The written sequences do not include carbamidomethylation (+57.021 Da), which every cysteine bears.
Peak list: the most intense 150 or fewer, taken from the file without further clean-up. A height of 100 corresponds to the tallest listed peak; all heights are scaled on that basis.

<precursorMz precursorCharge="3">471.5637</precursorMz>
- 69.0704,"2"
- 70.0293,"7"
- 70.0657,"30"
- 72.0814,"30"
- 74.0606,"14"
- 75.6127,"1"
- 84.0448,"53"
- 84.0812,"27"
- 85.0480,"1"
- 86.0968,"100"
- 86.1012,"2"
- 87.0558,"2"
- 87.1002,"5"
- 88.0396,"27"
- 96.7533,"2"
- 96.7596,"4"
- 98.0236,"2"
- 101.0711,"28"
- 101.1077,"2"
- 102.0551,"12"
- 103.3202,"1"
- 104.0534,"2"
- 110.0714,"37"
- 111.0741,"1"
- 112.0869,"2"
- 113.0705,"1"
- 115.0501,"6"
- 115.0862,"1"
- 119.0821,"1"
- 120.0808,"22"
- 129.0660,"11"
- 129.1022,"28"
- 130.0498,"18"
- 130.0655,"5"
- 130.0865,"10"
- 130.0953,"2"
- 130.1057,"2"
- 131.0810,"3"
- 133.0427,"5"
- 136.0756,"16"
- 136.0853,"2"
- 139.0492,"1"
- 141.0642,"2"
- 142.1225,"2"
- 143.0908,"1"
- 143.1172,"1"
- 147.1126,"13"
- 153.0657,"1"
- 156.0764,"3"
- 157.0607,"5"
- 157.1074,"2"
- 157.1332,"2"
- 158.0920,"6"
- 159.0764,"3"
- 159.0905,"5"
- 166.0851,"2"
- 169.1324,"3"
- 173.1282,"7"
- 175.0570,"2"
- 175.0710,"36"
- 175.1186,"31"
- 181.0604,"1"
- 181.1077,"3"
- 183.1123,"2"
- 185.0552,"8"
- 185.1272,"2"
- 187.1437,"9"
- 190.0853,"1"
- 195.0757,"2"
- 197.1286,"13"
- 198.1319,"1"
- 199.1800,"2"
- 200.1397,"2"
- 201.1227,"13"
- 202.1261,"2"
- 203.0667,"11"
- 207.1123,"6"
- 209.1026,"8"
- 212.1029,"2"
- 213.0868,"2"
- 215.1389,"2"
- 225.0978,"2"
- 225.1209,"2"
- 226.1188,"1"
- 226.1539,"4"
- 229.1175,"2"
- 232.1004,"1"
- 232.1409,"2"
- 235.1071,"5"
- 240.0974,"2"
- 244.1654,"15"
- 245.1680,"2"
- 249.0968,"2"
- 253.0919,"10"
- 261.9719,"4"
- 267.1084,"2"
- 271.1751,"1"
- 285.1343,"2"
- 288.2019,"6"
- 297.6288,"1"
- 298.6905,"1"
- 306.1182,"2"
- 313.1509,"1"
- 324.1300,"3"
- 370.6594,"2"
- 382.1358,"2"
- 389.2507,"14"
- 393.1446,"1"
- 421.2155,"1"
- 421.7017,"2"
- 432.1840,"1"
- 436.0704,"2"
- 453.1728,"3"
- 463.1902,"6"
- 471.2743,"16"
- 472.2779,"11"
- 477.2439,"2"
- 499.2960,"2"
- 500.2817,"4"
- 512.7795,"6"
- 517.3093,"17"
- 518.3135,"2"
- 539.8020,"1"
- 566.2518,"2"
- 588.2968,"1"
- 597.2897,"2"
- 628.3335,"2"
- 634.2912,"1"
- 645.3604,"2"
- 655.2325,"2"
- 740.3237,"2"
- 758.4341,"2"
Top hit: DSADHELQQTIR [high]
Chemical formula: C57H93N19O23
Monoisotopic mass: 1411.6692 Da
Error: +0.1 ppm
Cleavages seen: 8 of 11
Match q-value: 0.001
From protein: Uncharacterized protein (TRIADDRAFT_24598, B3RUE9)
Observed mass: 1411.669 Da
Annotated peaks: T immonium (74.0606) | E-H2O immonium (84.0448) | E-H2O immonium isotope (85.0480) | L/I immonium (86.0968) | L/I immonium isotope (87.1002) | a1 (88.0396) | Q immonium (101.0711) | E immonium (102.0551) | H immonium (110.0714) | H immonium isotope (111.0741) | R-NH3 immonium (112.0869) | y1-H2O (157.1074) | y1-NH3 (158.0920) | a2 (175.0710) | y1 (175.1186) | b2-H2O (185.0552) | b2 (203.0667) | y2-NH3 (271.1751) | y2 (288.2019) | ADH internal (324.1300) | DHE internal (382.1358) | y3 (389.2507) | ADHE internal (453.1728) | y4-H2O (499.2960) | y4-NH3 (500.2817) | y8^2 (512.7795) | y4 (517.3093) | y4 isotope (518.3135) | y5 (645.3604) | b6 (655.2325)

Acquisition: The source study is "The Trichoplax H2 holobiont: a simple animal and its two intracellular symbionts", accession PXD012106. The sample derives from Trichoplax sp. H2. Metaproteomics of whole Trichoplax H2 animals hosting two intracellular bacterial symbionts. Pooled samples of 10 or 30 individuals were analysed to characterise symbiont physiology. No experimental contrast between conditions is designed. Experimental condition: material: whole animals. The digesting enzyme was trypsin. Note that the data were acquired on Q Exactive with HCD fragmentation.